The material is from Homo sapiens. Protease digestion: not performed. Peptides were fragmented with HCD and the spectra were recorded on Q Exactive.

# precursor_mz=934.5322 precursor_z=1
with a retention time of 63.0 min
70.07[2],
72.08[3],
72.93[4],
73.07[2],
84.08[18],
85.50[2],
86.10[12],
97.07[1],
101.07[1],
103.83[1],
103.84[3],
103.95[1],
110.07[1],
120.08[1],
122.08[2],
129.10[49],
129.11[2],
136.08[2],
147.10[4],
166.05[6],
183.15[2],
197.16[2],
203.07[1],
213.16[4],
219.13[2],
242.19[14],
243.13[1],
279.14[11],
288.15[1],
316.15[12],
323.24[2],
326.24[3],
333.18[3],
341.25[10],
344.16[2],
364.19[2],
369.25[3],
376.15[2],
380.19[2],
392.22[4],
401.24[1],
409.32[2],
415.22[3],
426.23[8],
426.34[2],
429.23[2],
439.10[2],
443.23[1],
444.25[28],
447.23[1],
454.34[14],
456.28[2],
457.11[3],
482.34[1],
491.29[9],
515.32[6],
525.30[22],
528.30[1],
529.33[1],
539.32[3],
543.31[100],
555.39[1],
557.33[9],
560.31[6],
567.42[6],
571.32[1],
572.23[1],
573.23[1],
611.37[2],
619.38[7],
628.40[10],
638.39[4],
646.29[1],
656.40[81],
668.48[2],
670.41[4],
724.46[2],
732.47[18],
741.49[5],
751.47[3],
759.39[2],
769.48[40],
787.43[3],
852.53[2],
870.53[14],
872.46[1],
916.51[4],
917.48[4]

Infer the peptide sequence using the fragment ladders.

Precursor neutral mass is 933.525 Da (m/z 934.5322, charge state 1+).

y ions, from the C-terminus, starting at water plus a proton (19.018):
y1 166.05: +147.03 = M(+15.99)
y2 279.14: +113.09 = L/I
y3 392.22: +113.08 = L/I
y4 491.29: +99.07 = V
y5 619.38: +128.09 = K
y6 732.47: +113.09 = L/I
Difference between MH+ and the last y ion: 202.06 = possibly A + M, or C + V, or D + S (order not shown)

From the N-terminus, the b series, with one proton (1.007) as its origin:
b2 203.07: +202.06 = possibly A + M, or C + V, or D + S (order not shown)
b3 316.15: +113.08 = L/I
b4 444.25: +128.10 = K
b5 543.31: +99.06 = V
b6 656.40: +113.09 = L/I
b7 769.48: +113.08 = L/I
Beyond the last b ion, up to the whole peptide (MH+, less water): 147.04 = M(+15.99)

Partial sequence: <gap 202.06>LKVLLM[Oxidation]. Mass does not tell L from I, so L stands for either.

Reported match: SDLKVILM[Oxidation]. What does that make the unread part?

202.06: SD, 202.059 by calculation
Its calculated mass is 933.521 Da, and the precursor gives 933.525.

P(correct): 0.99
Fragment annotation: 543.31 (b(5)) | 656.40 (b(6)) | 769.48 (b(7)) | 444.25 (b(4)) | 525.30 (b(5)-H2O) | 84.08 (K-NH3 immonium) | 732.47 (y(6)) | 454.34 (int LKVI) | 242.19 (int LK) | 870.53 (precursor-CH4SO) | 86.10 (L/I immonium) | 316.15 (b(3)) | 279.14 (y(2)) | 341.25 (int LKV) | 628.40 (a(6)) | 491.29 (y(4)) | 426.23 (b(4)-H2O) | 619.38 (y(5)) | 515.32 (a(5)) | 166.05 (y(1)) | 741.49 (a(7)) | 392.22 (y(3)) | 638.39 (b(6)-H2O) | 213.16 (int VI) | 916.51 (precursor-H2O) | 326.24 (int VIL) | 751.47 (b(7)-H2O) | 72.08 (V immonium) | 456.28 (int DLKV) | 288.15 (a(3)) | 555.39 (y(5)-CH4SO) | 203.07 (b(2))